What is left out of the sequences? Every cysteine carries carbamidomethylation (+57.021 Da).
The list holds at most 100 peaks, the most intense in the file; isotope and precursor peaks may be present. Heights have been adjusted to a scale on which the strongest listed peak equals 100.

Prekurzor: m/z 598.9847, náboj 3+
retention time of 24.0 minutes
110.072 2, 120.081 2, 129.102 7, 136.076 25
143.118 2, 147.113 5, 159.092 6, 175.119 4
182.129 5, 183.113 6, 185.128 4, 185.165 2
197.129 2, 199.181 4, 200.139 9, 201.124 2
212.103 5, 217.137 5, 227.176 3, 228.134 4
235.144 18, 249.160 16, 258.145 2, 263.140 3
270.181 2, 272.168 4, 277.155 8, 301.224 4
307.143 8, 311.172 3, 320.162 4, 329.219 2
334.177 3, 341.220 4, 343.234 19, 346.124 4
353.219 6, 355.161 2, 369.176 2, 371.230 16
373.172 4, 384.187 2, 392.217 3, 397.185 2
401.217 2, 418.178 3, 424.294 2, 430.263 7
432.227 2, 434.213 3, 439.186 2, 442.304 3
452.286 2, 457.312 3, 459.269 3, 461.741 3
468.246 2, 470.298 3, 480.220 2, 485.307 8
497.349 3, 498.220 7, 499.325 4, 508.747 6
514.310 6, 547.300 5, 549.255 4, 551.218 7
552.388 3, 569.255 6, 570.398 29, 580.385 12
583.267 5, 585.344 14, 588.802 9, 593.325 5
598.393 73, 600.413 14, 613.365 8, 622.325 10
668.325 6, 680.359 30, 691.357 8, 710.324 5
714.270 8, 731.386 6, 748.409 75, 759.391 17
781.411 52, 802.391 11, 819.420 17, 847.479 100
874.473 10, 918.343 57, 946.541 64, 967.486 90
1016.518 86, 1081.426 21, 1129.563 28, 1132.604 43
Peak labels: y1 +R 175.12; y2 +P 272.17; y4 +NK 514.31; y5 +A 585.34; y6 +Y 748.41; y7 +V 847.48; y8 +V 946.54; y10 +DA 1132.60; b2 +YV 263.14; b3 +G 320.16; y6-NH3 731.39; y11-H2O²⁺ 622.33; b15-NH3²⁺ 802.39; a2 235.14; int(VGL) 270.18; int(VYA) 334.18; int(TED) 346.12; int(VGLT) 371.23; imm. Y 136.08
What it could be: {"YVGLTEDAVVYANKPR": 0.99}
Mods: none
Formula: C81H127N21O25
Calculated mass: 1793.9312 Da
Explained intensity: 33%
Bonds covered: 10 of 15
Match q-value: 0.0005

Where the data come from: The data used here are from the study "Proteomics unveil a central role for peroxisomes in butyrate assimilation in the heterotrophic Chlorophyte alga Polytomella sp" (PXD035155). The biological material was derived from Polytomella sp. SAG 198.80. Conditions of this sample: strain: SAG 198.80; material: cells; medium: HBP medium with butyrate (1 gC/L); time: exponential growth phase. The protein sample was treated with trypsin for digestion. MS/MS acquired on Q Exactive HF.